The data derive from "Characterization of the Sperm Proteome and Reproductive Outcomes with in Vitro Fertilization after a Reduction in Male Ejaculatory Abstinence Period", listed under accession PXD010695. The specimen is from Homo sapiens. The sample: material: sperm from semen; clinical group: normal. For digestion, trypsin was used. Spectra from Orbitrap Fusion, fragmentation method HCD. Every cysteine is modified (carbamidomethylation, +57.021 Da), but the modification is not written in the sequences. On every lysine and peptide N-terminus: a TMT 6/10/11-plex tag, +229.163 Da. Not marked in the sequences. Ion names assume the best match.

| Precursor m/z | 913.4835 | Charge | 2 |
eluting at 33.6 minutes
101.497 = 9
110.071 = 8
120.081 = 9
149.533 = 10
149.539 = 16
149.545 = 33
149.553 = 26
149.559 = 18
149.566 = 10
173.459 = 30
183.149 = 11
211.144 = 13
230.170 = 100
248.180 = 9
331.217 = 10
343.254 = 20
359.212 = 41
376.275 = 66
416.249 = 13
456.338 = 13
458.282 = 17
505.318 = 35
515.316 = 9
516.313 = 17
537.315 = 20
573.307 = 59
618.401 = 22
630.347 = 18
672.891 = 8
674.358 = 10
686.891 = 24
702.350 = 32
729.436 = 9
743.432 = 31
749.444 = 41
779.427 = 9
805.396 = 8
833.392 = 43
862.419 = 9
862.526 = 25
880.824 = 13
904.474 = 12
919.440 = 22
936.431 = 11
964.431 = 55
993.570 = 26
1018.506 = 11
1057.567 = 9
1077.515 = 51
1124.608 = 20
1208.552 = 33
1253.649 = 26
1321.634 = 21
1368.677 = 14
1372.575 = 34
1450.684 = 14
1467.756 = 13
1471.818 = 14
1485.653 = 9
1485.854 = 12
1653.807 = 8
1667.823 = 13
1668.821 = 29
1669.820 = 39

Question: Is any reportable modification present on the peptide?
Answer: Modifications to report: none.

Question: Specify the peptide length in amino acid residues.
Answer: It has 11 residues.

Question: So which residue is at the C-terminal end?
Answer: Lysine (K)

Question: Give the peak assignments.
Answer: [(376.275, "y1+ +K"), (505.318, "y2+ +E"), (618.401, "y3+ +I"), (749.444, "y4+ +M"), (862.526, "y5+ +I"), (993.570, "y6+ +M"), (1124.608, "y7+ +M"), (1253.649, "y8+ +E"), (1368.677, "y9+ +D"), (1467.756, "y10+ +V"), (359.212, "b1+ +E"), (458.282, "b2+ +V"), (573.307, "b3+ +D"), (702.350, "b4+ +E"), (833.392, "b5+ +M"), (964.431, "b6+ +M"), (1077.515, "b7+ +I"), (1208.552, "b8+ +M"), (1321.634, "b9+ +I"), (1450.684, "b10+ +E"), (331.217, "a1+"), (674.358, "a4+"), (805.396, "a5+"), (936.431, "a6+"), (904.474, "precursor-H2O++"), (230.170, "intact tag")]

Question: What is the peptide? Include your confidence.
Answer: EVDEMMIMIEK [0.99]

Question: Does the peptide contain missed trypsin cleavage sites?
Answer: No.

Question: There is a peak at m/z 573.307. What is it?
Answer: Peak at m/z 573.307, assigned b3+: the first 3 residues (EVD), charge 1+.

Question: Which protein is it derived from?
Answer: Dynein axonemal heavy chain 7 (DNAH7, Q8WXX0), residues 2622 to 2632.

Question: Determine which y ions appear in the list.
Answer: y1, y2, y3, y4, y5, y6, y7, y8, y9 and y10.